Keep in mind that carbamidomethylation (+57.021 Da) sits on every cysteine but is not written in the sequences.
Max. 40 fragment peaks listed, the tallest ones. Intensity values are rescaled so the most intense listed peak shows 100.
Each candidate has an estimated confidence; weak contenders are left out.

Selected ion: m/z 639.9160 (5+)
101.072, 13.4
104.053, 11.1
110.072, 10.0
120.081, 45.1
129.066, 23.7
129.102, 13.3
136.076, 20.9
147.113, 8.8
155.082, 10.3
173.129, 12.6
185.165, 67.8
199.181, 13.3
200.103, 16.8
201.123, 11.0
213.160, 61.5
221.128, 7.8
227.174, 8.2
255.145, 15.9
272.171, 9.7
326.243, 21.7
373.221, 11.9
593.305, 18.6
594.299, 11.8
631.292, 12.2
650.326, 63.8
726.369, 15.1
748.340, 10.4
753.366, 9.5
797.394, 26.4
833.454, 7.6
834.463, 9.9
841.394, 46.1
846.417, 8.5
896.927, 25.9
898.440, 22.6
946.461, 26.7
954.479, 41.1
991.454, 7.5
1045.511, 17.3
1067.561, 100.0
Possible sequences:
* AGAMTSQKDTLTVVTADHSHVFTFGGYTPR (confidence 90%)
Modified residues: none
Calculated mass: 3194.5455 Da
Neutral mass: 3194.544 Da
Order taken from the database: A1-G2, M4-T10, L11-V13, T15-D17, H18-V21, G26-Y27, P29-R30
Fragment annotation: 101.072 is a2, 104.053 is Imm-M, 110.072 is Imm-H, 120.081 is Imm-F, 129.066 is b2, 136.076 is Imm-Y, 173.129 is internal TV-CO, 200.103 is b3, 201.123 is internal TV, 255.145 is y2-NH3, 272.171 is y2, 373.221 is y3, 593.305 is y5, 594.299 is b12-H2O++, 650.326 is y6, 753.366 is y13++, 797.394 is y7, 896.927 is y16++, 898.440 is y8, 946.461 is y17++, 991.454 is b10, 1045.511 is y9
Likely also present: IVLLDSSLEYK [z=2] - 147.113 is y1, 213.160 is b2, 326.243 is b3, 726.369 is y6, 841.394 is y7, 954.479 is y8, 1067.561 is y9

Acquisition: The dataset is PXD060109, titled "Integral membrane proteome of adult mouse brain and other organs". Sampled organism(s): Mus musculus. Conditions of this sample: genotype: wild type; material: kidney; extract: integral membrane fraction (carbonate-extracted); time: adult. Protease used: trypsin.